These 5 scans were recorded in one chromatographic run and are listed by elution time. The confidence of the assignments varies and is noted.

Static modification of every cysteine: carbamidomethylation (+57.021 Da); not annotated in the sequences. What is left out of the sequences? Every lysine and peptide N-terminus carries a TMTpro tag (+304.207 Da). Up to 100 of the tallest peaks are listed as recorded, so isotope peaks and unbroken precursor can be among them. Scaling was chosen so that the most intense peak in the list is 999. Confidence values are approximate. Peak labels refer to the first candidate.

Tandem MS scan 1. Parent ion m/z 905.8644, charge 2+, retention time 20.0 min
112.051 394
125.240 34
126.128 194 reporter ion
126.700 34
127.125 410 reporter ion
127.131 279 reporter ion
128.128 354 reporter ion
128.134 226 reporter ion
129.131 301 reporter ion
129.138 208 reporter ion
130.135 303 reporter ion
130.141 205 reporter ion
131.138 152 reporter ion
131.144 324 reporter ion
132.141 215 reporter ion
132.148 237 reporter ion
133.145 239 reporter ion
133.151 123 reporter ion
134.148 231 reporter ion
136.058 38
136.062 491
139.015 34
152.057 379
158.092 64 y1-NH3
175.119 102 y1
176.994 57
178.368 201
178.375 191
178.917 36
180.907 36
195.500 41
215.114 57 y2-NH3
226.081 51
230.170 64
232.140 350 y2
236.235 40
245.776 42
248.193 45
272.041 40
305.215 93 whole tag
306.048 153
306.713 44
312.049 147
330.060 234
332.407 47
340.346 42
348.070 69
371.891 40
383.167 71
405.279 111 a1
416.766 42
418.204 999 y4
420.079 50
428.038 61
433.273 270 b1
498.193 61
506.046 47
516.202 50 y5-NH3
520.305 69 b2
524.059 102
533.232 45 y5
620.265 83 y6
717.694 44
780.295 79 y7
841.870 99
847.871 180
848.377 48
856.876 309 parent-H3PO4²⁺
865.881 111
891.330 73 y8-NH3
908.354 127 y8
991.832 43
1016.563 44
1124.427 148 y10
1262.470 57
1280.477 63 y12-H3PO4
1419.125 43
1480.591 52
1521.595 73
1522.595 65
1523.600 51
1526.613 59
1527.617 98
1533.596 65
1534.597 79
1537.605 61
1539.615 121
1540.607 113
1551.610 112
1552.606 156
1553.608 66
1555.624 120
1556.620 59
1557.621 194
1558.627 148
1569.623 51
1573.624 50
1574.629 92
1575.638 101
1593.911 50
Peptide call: QSS(+79.97)SEQCSDGEGR
ID confidence: probable, 95%
Mass error: -1.0 ppm
Explained intensity: 53%

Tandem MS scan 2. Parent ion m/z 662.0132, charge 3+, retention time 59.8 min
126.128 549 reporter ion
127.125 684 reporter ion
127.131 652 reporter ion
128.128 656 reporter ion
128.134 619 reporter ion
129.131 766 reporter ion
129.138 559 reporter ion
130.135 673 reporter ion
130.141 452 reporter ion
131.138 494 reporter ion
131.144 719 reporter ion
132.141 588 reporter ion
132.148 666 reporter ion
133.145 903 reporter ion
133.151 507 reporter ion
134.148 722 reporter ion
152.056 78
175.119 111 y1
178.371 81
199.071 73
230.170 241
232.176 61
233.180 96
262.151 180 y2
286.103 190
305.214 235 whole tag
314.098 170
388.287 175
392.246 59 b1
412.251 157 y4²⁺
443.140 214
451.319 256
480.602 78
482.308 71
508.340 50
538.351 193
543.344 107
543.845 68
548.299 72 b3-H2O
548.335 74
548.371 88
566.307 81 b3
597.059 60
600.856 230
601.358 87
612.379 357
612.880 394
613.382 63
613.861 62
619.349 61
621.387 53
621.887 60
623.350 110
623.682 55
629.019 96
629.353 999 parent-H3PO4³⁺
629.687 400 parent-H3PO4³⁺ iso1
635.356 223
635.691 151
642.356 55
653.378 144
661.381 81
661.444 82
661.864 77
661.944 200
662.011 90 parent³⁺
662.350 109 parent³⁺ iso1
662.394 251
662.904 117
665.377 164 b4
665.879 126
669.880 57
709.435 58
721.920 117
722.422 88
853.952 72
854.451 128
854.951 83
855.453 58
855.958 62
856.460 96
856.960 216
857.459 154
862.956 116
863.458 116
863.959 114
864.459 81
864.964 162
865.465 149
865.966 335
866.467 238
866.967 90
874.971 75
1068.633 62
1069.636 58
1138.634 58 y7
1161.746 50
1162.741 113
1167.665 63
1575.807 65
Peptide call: SSSVT(+79.97)SIDKESR
ID confidence: likely, 70%
Close rivals: SS(+79.97)SVTSIDKESR [unlikely, 10%]; SSS(+79.97)VTSIDKESR [unlikely, 10%]; SSSVTS(+79.97)IDKESR [unlikely, 5%]
The doubt is over which residue is modified.

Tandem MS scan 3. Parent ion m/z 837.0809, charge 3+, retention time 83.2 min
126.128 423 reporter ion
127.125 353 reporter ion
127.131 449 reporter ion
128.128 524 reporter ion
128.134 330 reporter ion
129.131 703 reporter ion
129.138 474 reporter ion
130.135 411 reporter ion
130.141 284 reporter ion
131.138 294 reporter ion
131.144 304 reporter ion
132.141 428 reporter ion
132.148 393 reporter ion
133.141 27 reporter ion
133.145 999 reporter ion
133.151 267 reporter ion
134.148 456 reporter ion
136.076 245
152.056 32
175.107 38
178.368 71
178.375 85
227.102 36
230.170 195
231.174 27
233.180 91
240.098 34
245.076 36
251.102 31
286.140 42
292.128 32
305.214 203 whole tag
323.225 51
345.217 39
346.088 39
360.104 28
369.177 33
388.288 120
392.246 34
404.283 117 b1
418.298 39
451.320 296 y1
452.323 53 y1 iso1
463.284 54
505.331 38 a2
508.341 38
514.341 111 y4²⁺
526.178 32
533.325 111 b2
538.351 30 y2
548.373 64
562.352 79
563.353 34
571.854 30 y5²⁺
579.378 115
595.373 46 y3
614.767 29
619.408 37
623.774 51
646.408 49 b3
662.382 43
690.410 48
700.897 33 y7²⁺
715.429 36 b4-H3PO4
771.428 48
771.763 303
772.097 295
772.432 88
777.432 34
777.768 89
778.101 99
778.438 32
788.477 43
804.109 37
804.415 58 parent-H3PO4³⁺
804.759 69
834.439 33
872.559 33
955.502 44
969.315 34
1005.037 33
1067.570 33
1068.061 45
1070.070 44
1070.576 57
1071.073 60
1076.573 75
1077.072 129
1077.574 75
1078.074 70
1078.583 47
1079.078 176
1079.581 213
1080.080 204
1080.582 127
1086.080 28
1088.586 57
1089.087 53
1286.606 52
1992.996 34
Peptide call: VELS(+79.97)ES(+79.97)EEDKGSK
ID confidence: confident, 99%
Mass error: -0.4 ppm
Explained intensity: 63%

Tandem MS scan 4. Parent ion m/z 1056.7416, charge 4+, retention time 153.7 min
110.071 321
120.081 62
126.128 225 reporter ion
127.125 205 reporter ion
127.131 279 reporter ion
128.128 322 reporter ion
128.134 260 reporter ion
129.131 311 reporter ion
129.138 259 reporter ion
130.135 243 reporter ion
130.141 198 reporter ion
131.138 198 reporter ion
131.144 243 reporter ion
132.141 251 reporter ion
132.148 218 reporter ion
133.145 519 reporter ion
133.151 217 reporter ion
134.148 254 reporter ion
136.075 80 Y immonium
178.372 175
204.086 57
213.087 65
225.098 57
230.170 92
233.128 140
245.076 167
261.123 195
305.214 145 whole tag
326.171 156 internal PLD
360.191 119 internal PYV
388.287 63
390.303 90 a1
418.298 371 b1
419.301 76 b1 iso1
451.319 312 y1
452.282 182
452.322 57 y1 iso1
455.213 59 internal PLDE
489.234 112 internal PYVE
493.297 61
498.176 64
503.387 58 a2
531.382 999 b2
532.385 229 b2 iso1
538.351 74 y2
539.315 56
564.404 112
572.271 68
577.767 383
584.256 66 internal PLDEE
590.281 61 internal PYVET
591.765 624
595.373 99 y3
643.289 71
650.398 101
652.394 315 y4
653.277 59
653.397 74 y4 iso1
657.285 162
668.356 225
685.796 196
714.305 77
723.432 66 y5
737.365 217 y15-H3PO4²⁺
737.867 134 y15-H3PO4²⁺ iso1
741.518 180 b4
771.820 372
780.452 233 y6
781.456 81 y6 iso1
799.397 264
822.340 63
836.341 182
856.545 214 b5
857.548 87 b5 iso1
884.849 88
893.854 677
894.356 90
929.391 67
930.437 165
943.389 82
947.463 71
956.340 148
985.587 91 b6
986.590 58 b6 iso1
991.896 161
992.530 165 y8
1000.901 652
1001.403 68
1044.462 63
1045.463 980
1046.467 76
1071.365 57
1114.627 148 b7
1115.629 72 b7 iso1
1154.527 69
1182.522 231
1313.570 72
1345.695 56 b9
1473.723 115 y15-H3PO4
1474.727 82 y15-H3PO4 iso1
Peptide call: LIPLDEECAMDETPYVETLEPGGSGGS(+79.97)PDGAGGSK
ID confidence: likely, 65%
Close rivals: LIPLDEECAMDETPYVETLEPGGS(+79.97)GGSPDGAGGSK [unlikely, 20%]
The doubt is over which residue is modified.

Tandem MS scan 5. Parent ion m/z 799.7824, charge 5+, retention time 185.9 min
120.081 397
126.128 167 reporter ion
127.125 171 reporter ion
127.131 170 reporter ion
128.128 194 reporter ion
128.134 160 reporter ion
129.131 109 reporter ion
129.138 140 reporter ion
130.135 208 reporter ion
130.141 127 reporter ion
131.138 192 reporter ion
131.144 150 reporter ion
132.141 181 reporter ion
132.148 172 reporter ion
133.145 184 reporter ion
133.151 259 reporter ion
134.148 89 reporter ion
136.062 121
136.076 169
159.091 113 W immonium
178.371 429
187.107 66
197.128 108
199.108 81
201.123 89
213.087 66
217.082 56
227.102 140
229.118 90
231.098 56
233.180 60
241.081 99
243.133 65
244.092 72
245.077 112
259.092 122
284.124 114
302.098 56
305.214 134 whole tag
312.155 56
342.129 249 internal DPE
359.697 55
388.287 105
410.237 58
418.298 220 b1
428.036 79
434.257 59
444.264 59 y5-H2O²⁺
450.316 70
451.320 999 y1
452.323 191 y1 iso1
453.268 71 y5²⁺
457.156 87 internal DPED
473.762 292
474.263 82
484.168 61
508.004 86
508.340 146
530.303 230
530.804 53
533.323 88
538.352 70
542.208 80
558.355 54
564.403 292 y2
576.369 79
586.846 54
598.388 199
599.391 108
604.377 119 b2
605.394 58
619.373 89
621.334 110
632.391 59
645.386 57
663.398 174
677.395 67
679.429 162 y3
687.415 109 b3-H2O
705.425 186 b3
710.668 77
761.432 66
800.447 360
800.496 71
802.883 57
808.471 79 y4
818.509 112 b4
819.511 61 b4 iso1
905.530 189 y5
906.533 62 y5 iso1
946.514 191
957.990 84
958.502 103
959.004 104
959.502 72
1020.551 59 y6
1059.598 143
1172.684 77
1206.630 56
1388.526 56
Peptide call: LWTLS(+79.97)ANDMEDDSVDLIDSDELLDPEDLK
ID confidence: likely, 80%

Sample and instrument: Sample from Mus musculus. Pancreas ground under liquid nitrogen, lysed with SDC, S-trap tryptic digestion, TMTpro 16-plex labelling, Fe-NTA phosphopeptide enrichment, nanoLC Orbitrap Fusion Lumos with FAIMS, DDA hrMS2. Conditions of this sample: material: pancreas tissue; extract: phosphopeptide enrichment (Fe-NTA). Proteolysis was carried out with trypsin. The peptide ions were fragmented by HCD; the mass spectrometer was Orbitrap Fusion Lumos.